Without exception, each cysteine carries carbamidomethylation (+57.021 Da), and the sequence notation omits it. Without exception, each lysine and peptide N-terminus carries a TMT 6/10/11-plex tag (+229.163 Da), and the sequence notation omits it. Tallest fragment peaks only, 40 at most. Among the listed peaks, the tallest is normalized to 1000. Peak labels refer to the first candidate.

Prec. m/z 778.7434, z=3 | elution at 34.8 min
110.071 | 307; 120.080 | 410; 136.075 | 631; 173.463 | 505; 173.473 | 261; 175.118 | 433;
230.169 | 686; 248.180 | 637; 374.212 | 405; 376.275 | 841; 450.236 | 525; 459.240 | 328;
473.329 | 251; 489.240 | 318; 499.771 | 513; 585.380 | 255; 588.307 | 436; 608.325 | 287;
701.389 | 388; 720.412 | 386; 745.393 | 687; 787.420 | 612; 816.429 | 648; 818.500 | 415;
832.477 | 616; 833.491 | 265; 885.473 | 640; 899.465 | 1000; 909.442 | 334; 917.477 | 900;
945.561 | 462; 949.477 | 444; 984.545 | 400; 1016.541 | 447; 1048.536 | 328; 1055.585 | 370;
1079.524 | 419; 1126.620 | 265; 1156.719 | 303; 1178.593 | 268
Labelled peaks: 175.118 -> y1; 230.169 -> whole tag; 374.212 -> y3; 489.240 -> y4; 588.307 -> y5; 701.389 -> y6; 745.393 -> b5; 816.429 -> b6; 885.473 -> y8-CH4SO; 899.465 -> b7-H2O; 917.477 -> b7; 949.477 -> y8; 984.545 -> y9-CH4SO; 1016.541 -> b8; 1048.536 -> y9; 1055.585 -> y10-CH4SO; 1126.620 -> y11-CH4SO
Leading candidate: LDATDATVQAAVTM[+15.9949]LVDQAR 99%
Error: -0.7 ppm
Bond coverage: 11 of 19
Protein's organism: Chaetomium thermophilum
Neutral mass: 2333.208 Da
Order not shown by the fragments: L1-D5, Q9-A11, T13-M14, Q18-A19

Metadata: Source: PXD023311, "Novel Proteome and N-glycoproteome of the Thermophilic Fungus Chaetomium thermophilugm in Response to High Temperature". The material is from Thermochaetoides thermophila. Sample conditions: strain: CGMCC 3.17990; material: mycelium; medium: CCM medium; time: 3 days growth; temperature: 30, 50 and 55 °C mixed in one TMT set; fraction: 5. For digestion, trypsin was used. Recorded with HCD fragmentation (instrument: Q Exactive Plus).